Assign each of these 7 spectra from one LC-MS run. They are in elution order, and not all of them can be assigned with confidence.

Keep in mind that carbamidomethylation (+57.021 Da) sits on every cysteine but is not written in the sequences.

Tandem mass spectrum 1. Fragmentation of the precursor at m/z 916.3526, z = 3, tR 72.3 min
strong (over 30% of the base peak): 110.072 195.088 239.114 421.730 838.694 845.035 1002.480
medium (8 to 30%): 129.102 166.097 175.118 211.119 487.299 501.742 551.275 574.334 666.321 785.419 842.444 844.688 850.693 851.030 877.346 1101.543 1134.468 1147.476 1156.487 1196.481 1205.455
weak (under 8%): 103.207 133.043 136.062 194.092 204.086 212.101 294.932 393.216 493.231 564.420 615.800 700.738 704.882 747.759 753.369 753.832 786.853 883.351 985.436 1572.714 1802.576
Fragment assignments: 175.118 y(1) | 487.299 y(4) | 574.334 y(5) | 785.419 y(7) | 393.216 y(7) 2+ | 842.444 y(8) | 421.730 y(8) 2+ | 1002.480 y(9) | 501.742 y(9) 2+ | 1101.543 y(10) | 551.275 y(10) 2+ | 615.800 y(11) 2+ | 666.321 y(12) 2+ | 239.114 b(2) | 985.436 y(9)-NH3 | 493.231 y(9)-NH3 2+ | 1572.714 y(15)-H3PO4 | 786.853 y(15)-H3PO4 2+ | 211.119 a(2) | 883.351 parent-H3PO4 3+ | 212.101 int. PN | 110.072 H immonium | 133.043 C(cam) immonium
Peptide matches:
1. HTPNTS[Phospho]DNEGS[Phospho]DTEVCGPNSPSKR picked at isotope +1 (55%)
2. HTPNT[Phospho]SDNEGS[Phospho]DTEVCGPNSPSKR picked at isotope +1 (30%)
The doubt is over which residue is modified.

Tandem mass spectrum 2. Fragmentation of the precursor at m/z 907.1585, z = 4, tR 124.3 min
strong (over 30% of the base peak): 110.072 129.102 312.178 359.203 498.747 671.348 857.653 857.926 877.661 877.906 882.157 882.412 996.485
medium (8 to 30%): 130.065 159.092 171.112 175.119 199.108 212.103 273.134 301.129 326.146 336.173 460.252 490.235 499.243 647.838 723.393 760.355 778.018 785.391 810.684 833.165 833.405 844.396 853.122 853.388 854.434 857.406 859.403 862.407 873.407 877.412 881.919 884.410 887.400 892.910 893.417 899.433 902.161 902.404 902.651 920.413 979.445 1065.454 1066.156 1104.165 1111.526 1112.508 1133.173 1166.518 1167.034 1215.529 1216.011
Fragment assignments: 175.119 y(1) | 359.203 y(3) | 460.252 y(4) | 671.348 y(6) | 785.391 y(7) | 899.433 y(8) | 996.485 y(9) | 498.747 y(9) 2+ | 199.108 b(2) | 882.412 y(8)-NH3 | 490.235 y(9)-NH3 2+ | 859.403 b(16)-H3PO4 2+ | 171.112 a(2) | 882.157 parent-H3PO4 4+ | 902.161 parent-H2O 4+ | 902.404 parent-NH3 4+ | 212.103 int. PN | 273.134 int. HY-CO | 301.129 int. HY | 326.146 int. PNN | 110.072 H immonium | 159.092 W immonium | 902.651 parent-NH3 4+ 13C
Peptide matches:
1. TPHYGSQT[Phospho]PLHDGSRTPAQSGAWDPNNPNTPSR picked at isotope +2 (55%)
2. TPHYGS[Phospho]QTPLHDGSRTPAQSGAWDPNNPNTPSR picked at isotope +2 (20%)
3. T[Phospho]PHYGSQTPLHDGSRTPAQSGAWDPNNPNTPSR picked at isotope +2 (10%)
The doubt is over which residue is modified.

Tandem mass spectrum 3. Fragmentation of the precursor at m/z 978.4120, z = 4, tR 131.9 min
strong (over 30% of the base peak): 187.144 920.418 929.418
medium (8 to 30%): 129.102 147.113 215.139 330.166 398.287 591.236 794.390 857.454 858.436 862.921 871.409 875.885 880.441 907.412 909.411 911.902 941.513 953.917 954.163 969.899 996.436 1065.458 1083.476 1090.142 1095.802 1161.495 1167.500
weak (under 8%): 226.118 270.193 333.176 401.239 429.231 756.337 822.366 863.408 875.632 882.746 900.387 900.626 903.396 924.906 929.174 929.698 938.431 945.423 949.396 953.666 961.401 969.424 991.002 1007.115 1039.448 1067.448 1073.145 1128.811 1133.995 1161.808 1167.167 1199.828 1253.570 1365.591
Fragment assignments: 147.113 y(1) | 333.176 y(3) | 794.390 y(8) | 909.411 y(9) | 996.436 y(10) | 1083.476 y(11) | 1253.570 y(13) | 215.139 b(2) | 330.166 b(3) | 429.231 b(4) | 129.102 y(1)-H2O | 1065.458 y(11)-H2O | 969.424 y(19)-H3PO4 2+ | 187.144 a(2) | 401.239 a(4) | 953.666 parent-H3PO4 4+ | 953.917 parent-H3PO4 4+ 13C | 954.163 parent-H3PO4 4+ 13C2
Peptide matches:
1. TLDVSTDEEDKIHHSS[Phospho]ES[Phospho]KDDQGLSSDSSSSLGEK picked at isotope +1 (20%)
2. TLDVSTDEEDKIHHS[Phospho]SES[Phospho]KDDQGLSSDSSSSLGEK picked at isotope +1 (15%)
3. TLDVS[Phospho]TDEEDKIHHSSES[Phospho]KDDQGLSSDSSSSLGEK picked at isotope +1 (15%)
4. TLDVST[Phospho]DEEDKIHHSSES[Phospho]KDDQGLSSDSSSSLGEK picked at isotope +1 (10%)
The doubt is over which residue is modified.

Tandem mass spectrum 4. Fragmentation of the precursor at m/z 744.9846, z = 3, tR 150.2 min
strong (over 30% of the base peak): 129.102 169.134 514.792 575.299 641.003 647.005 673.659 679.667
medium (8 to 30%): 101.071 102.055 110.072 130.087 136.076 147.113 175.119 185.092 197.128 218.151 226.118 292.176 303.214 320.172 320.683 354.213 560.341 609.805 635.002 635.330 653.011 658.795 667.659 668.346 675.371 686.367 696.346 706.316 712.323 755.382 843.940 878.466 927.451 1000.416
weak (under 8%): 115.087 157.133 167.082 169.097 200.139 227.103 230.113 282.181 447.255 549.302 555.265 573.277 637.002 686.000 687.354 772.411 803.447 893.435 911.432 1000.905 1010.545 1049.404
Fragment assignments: 147.113 y(1) | 218.151 y(2) | 447.255 y(4) | 560.341 y(5) | 675.371 y(6) | 514.792 y(9) 2+ | 320.172 b(2) | 129.102 y(1)-H2O | 130.087 y(1)-NH3 | 200.139 y(2)-H2O | 549.302 y(10)-H3PO4 2+ | 573.277 b(5)-H3PO4 | 686.367 b(6)-H3PO4 | 292.176 a(2) | 712.323 parent-H3PO4 3+ | 354.213 int. PQK | 101.071 Q immonium | 136.076 Y immonium
Peptide matches:
1. RYPSS[Phospho]IS[Phospho]SS[Phospho]PQKDLTQAK (25%)
2. RYPSS[Phospho]ISS[Phospho]S[Phospho]PQKDLTQAK (25%)
3. RYPS[Phospho]SIS[Phospho]SS[Phospho]PQKDLTQAK (20%)
4. RYPS[Phospho]SISS[Phospho]S[Phospho]PQKDLTQAK (15%)
The doubt is over which residue is modified.

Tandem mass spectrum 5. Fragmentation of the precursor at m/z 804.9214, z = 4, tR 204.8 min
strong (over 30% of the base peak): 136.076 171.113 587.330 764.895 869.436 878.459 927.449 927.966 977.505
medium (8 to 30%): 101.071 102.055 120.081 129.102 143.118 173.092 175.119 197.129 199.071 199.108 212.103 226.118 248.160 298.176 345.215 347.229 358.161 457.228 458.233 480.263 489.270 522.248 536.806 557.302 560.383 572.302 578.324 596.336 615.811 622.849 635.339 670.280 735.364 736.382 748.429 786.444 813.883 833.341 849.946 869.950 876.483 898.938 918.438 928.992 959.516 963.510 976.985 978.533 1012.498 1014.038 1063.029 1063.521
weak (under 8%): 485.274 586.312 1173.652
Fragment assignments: 175.119 y(1) | 813.883 y(15) 2+ | 898.938 y(17) 2+ | 927.449 y(18) 2+ | 976.985 y(19) 2+ | 1012.498 y(20) 2+ | 1063.029 y(21) 2+ | 199.108 b(2) | 635.339 b(6) | 748.429 b(7) | 876.483 b(8) | 615.811 y(12)-H3PO4 2+ | 736.382 y(14)-H3PO4 2+ | 764.895 y(15)-H3PO4 2+ | 849.946 y(17)-H3PO4 2+ | 878.459 y(18)-H3PO4 2+ | 918.438 y(18)-H2O 2+ | 963.510 y(20)-H3PO4 2+ | 1014.038 y(21)-H3PO4 2+ | 959.516 b(9)-H2O | 1173.652 b(11)-H2O | 171.113 a(2) | 173.092 int. TA | 101.071 Q immonium | 102.055 E immonium
Peptide matches:
1. TPPPELLQTLTAVGGIGQLT[Phospho]AAKEESGGRSR picked at isotope +2 (30%)
2. TPPPELLQTLTAVGGIGQLTAAKEESGGRS[Phospho]R picked at isotope +2 (30%)
3. TPPPELLQTLTAVGGIGQLTAAKEES[Phospho]GGRSR picked at isotope +2 (30%)
The doubt is over which residue is modified.

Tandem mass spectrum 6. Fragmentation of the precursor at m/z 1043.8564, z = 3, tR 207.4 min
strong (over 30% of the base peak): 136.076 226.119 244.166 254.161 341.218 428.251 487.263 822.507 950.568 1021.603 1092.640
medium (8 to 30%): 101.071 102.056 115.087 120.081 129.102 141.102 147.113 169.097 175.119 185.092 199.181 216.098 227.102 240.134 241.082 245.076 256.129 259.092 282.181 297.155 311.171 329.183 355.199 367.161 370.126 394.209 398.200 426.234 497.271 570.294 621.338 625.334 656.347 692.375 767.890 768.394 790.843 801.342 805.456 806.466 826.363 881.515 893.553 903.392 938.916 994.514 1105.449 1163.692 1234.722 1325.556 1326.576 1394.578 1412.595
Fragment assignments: 147.113 y(1) | 244.166 y(2) | 341.218 y(3) | 428.251 y(4) | 822.507 y(8) | 893.553 y(9) | 950.568 y(10) | 1021.603 y(11) | 1092.640 y(12) | 1234.722 y(14) | 254.161 b(2) | 1325.556 b(11) | 1412.595 b(12) | 790.843 b(14) 2+ | 826.363 b(15) 2+ | 129.102 y(1)-H2O | 1394.578 b(12)-H2O | 903.392 b(17)-H2O 2+ | 938.916 b(18)-H2O 2+ | 141.102 int. PA-CO | 169.097 int. PA | 185.092 int. PS | 226.119 int. GAP | 240.134 int. PAA | 256.129 int. SPA | 282.181 int. PAL | 297.155 int. AGAP | 311.171 int. PAAA | 120.081 F immonium | 136.076 Y immonium
Peptide matches:
1. RPSY[Phospho]SSSLFGYSPAAATAAAAAGAPALLSPPK picked at isotope +1 (25%)
2. RPSYSSS[Phospho]LFGYSPAAATAAAAAGAPALLSPPK picked at isotope +1 (20%)
3. RPSYS[Phospho]SSLFGYSPAAATAAAAAGAPALLSPPK picked at isotope +1 (15%)
4. RPSYSSSLFGY[Phospho]SPAAATAAAAAGAPALLSPPK picked at isotope +1 (15%)
The doubt is over which residue is modified.

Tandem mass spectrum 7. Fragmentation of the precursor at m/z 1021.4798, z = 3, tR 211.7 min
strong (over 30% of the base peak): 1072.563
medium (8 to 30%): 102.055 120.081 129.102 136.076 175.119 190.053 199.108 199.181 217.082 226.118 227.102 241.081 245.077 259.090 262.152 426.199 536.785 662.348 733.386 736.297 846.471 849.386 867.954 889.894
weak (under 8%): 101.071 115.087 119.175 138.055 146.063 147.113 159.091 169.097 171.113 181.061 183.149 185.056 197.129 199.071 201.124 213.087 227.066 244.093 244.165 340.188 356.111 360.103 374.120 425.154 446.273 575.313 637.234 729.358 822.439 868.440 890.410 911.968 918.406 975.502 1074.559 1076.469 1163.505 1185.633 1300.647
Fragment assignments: 175.119 y(1) | 262.152 y(2) | 446.273 y(4) | 575.313 y(5) | 662.348 y(6) | 733.386 y(7) | 846.471 y(8) | 975.502 y(9) | 1072.563 y(10) | 536.785 y(10) 2+ | 1185.633 y(11) | 425.154 b(3) | 637.234 b(5) | 736.297 b(6) | 849.386 b(7) | 918.406 b(8)-H3PO4 | 1076.469 b(10)-H3PO4 | 1163.505 b(11)-H3PO4 | 889.894 b(17)-H3PO4 2+ | 199.071 int. SE-H2O | 199.108 int. PE-CO | 201.124 int. LS | 213.087 int. PD | 217.082 int. SE | 227.102 int. PE | 244.093 int. QD | 340.188 int. IPE | 101.071 Q immonium | 102.055 E immonium
Peptide matches:
1. TRS[Phospho]PDVIS[Phospho]SASTALSQDIPEIASEALSR picked at isotope +1 (60%)
2. TRS[Phospho]PDVISS[Phospho]ASTALSQDIPEIASEALSR picked at isotope +1 (15%)
3. TRS[Phospho]PDVISSAS[Phospho]TALSQDIPEIASEALSR picked at isotope +1 (10%)
4. T[Phospho]RSPDVIS[Phospho]SASTALSQDIPEIASEALSR picked at isotope +1 (5%)
The doubt is over which residue is modified.

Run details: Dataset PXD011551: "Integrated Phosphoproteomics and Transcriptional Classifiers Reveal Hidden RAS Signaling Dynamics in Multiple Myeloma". Material from Homo sapiens was analysed. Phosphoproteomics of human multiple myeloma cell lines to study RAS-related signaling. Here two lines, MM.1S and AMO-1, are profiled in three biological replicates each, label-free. Sample details: health: multiple myeloma; strain: MM.1S; extract: phosphopeptide enrichment (Fe3+-IMAC). Enzymatic digestion was performed using trypsin. Run on Q Exactive Plus, fragmented with HCD.